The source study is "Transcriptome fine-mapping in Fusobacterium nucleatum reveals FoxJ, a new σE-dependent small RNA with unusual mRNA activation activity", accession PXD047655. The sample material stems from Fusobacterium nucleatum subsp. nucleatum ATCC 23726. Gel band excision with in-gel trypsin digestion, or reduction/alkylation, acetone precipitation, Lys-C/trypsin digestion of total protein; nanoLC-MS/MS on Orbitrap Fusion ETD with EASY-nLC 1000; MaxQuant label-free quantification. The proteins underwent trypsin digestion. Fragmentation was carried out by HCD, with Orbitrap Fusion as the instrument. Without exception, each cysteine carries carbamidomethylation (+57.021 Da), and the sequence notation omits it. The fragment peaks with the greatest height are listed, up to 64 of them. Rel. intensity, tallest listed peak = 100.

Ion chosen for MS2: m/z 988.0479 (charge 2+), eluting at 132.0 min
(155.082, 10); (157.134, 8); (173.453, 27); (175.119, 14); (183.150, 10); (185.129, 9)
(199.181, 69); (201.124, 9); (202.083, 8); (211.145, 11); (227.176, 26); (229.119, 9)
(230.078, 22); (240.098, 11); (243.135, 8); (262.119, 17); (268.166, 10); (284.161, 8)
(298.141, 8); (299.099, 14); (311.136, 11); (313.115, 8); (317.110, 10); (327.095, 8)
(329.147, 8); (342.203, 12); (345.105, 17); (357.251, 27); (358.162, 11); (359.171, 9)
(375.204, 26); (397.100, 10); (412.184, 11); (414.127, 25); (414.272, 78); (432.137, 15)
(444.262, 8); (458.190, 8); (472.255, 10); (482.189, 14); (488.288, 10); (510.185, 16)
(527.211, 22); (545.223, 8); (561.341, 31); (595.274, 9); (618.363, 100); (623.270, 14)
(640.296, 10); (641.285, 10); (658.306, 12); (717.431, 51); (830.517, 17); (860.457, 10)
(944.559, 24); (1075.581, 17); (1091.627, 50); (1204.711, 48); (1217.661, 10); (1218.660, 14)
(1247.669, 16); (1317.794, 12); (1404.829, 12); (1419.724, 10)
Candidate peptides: {"LIDN[Deamidated]NSIIFNIVGFGPLK": "75%", "LIDNN[Deamidated]SIIFNIVGFGPLK": "20%"}
The peaks do not settle the modification site.
Source protein: Glycosyltransferase, group 1 family protein (HMPREF0397_1952, D5RFG7)
Taxon: Fusobacterium nucleatum
Precursor neutral mass: 1974.081 Da
Peak assignments (top candidate): [(155.082, "int(GP)"), (183.150, "int(PL-CO)"), (199.181, "a2"), (201.124, "int(SI)"), (202.083, "int(NS)"), (211.145, "int(PL)"), (227.176, "b2"), (229.119, "int(ID)"), (230.078, "int(N[Deamidated]N)"), (262.119, "int(FN)"), (268.166, "int(GPL)"), (299.099, "int(N[Deamidated]NS-H2O)"), (317.110, "int(N[Deamidated]NS)"), (342.203, "b3"), (345.105, "int(DN[Deamidated]N)"), (357.251, "y3"), (359.171, "int(GFGP)"), (375.204, "int(IFN)"), (414.272, "y4"), (432.137, "int(DN[Deamidated]NS)"), (458.190, "int(IDN[Deamidated]N)"), (488.288, "int(IIFN)"), (561.341, "y5"), (618.363, "y6"), (640.296, "b6-H2O"), (641.285, "b6-NH3"), (658.306, "b6"), (717.431, "y7"), (830.517, "y8"), (944.559, "y9"), (1091.627, "y10"), (1204.711, "y11"), (1317.794, "y12"), (1404.829, "y13")]